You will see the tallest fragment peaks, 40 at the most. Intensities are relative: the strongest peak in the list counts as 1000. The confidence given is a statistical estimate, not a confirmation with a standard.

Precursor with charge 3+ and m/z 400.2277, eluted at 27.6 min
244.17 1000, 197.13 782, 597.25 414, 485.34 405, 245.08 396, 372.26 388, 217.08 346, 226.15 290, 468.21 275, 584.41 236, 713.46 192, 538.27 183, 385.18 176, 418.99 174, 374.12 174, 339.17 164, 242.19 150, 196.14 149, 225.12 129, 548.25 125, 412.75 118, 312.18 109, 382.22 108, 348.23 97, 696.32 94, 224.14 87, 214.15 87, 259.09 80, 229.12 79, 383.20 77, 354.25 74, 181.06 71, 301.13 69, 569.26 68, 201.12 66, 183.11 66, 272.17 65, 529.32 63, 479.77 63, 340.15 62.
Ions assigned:
  244.17 y2
  372.26 y3
  485.34 y4
  584.41 y5
  713.46 y6
  226.15 y2-H2O
  354.25 y3-H2O
  348.23 y6-H2O^2
  412.75 y7-H2O^2
  224.14 b2-H2O
  225.12 b2-NH3
  339.17 b3-H2O
  340.15 b3-NH3
  468.21 b4-H2O
  597.25 b5-H2O
  696.32 b6-H2O
  214.15 a2
  201.12 internal LD-CO
  217.08 internal DE-CO
  229.12 internal LD
  242.19 internal IK
  245.08 internal DE
  259.09 internal EE
  374.12 internal DEE
Call: QLDEEVIKPK
Confidence: 99%
Other candidates: none close
Modified residues: none; Precursor error: +0.6 ppm; Intensity explained: 70%; Bond coverage: 5 of 9; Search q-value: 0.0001; From protein: Sodium/hydrogen exchanger (CTHT_0027200, G0S6X4); Location: 642-651; Organism: Chaetomium thermophilum; Precursor neutral mass: 1197.661 Da; Order not shown by the fragments: Q1-E4, P9-K10

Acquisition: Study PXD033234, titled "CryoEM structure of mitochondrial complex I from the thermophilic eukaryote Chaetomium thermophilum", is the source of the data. Source organism: Thermochaetoides thermophila. Experimental condition: material: purified mitochondrial complex I. The protein sample was treated with trypsin for digestion. Instrument: Orbitrap Fusion Lumos (fragmentation by HCD).